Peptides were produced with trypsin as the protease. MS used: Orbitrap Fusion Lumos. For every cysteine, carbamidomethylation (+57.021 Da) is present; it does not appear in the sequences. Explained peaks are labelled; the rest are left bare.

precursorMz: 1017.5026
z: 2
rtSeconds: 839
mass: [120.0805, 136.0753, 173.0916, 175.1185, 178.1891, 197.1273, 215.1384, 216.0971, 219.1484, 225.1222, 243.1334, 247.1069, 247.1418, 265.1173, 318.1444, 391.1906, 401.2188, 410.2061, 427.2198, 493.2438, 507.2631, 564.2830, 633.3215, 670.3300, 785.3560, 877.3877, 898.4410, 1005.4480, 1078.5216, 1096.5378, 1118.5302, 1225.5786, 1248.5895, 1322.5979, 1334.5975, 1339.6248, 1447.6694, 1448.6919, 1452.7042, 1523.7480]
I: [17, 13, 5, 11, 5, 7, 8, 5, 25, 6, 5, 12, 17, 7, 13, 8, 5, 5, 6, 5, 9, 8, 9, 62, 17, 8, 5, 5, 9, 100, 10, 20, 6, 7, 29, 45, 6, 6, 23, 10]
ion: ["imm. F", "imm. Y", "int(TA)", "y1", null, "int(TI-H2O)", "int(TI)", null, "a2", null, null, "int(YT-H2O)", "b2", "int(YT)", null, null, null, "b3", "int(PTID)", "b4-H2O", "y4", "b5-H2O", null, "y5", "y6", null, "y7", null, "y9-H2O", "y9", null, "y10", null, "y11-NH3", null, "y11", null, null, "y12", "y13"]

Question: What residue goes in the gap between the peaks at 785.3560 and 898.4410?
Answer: The residue matching the gap of 113.0850 is leucine or isoleucine (L/I), residue mass 113.0841.

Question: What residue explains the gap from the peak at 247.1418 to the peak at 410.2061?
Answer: The difference is 163.0643, which corresponds to tyrosine (Y), residue mass 163.0633.

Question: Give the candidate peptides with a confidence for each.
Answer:
  FVYTALNEPTIDYGFQR: secure

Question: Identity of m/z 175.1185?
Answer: At m/z 175.1185: y1, corresponding to the last residue (R), charge 1+.

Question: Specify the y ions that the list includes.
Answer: y1, y4, y5, y6, y7, y9, y10, y11, y12 and y13.

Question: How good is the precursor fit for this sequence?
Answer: Theory gives m/z 1017.5020; the error is then +0.6 ppm.